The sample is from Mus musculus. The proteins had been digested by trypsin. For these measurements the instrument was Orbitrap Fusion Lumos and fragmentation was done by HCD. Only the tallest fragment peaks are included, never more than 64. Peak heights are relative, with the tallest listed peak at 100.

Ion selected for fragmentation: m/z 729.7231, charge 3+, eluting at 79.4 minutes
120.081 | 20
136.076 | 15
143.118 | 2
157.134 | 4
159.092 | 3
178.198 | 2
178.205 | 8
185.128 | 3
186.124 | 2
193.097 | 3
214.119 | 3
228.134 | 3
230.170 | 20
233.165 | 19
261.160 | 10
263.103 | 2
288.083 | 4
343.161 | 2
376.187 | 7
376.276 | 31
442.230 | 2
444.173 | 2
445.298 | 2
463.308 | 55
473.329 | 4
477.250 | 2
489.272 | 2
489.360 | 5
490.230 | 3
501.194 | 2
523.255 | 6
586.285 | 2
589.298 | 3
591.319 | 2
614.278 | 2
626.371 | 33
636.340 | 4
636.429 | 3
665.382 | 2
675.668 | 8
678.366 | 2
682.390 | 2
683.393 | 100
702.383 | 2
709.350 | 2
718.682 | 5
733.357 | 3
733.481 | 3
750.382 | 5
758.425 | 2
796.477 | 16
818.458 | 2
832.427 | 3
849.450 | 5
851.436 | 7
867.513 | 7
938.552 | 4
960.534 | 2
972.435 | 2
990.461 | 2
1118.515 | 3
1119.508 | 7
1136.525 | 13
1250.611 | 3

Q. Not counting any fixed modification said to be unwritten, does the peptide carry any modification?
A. Yes, the peptide bears a TMT 6/10/11-plex tag on K18.

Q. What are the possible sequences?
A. FLFDLNVDDGLAALGYSK[TMT6plex]
Est. probability: 98%

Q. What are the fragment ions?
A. immonium F (120.081); immonium Y (136.076); internal-LA-CO (157.134); internal-LA (185.128); internal-NV-CO (186.124); internal-NV (214.119); internal-LN (228.134); whole tag (230.170); a2 (233.165); b2 (261.160); internal-FD (263.103); internal-DDG (288.083); internal-DLN (343.161); internal-LFD (376.187); y1 (376.276); internal-DLNV (442.230); internal-NVDD (444.173); y2-H2O (445.298); y2 (463.308); internal-LFDL (489.272); internal-FDLN (490.230); b4 (523.255); y3 (626.371); b5 (636.340); y4-H2O (665.382); y4 (683.393); b6-NH3 (733.357); b6 (750.382); y5 (796.477); b7-NH3 (832.427); b7 (849.450); y6 (867.513); y7 (938.552); b10-H2O (1118.515); b10-NH3 (1119.508); b10 (1136.525)

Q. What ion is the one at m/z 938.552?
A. It is y7 at m/z 938.552: the last 7 residues (AALGYSK), charge 1+.